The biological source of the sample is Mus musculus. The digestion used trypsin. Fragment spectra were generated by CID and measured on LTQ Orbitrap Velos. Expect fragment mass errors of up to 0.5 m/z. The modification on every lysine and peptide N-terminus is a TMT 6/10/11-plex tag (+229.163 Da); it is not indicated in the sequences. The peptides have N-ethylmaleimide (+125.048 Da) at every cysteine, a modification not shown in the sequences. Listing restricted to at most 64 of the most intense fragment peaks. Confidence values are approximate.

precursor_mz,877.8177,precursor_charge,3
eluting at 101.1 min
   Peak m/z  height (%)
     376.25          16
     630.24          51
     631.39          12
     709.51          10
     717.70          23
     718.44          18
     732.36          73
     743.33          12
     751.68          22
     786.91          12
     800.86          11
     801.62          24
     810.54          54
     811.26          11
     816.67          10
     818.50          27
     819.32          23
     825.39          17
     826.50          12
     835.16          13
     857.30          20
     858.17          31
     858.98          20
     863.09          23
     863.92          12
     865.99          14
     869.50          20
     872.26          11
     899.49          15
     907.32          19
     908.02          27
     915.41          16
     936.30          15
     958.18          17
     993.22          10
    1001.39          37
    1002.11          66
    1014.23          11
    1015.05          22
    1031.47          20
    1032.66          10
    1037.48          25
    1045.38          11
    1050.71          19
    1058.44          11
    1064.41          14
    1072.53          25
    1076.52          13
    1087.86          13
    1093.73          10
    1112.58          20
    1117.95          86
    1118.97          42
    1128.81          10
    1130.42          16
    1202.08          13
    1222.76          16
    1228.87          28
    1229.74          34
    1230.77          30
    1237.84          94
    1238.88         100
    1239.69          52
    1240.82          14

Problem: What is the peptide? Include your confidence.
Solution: CGDLEEELKNVTNNLK
Estimated probability: 99%

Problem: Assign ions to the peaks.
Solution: y1 +K 376.25; y5 818.50; y7 +NV 1031.47; y9²⁺ +LK 751.68; y15²⁺ 1087.86; b3 +CGD 630.24; b4 +L 743.33; b6 +EE 1001.39; b7 +E 1130.42; b9²⁺ +LK 800.86; b10²⁺ +N 858.17; b11²⁺ +V 907.32; b12²⁺ +T 958.18; b13²⁺ +N 1015.05; b14²⁺ +N 1072.53; b15²⁺ +L 1128.81; b3+i 631.39; y7+i 1032.66

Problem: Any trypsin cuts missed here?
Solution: Yes, 1: after K9.

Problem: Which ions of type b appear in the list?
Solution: b3, b4, b6, b7, b9, b10, b11, b12, b13, b14 and b15.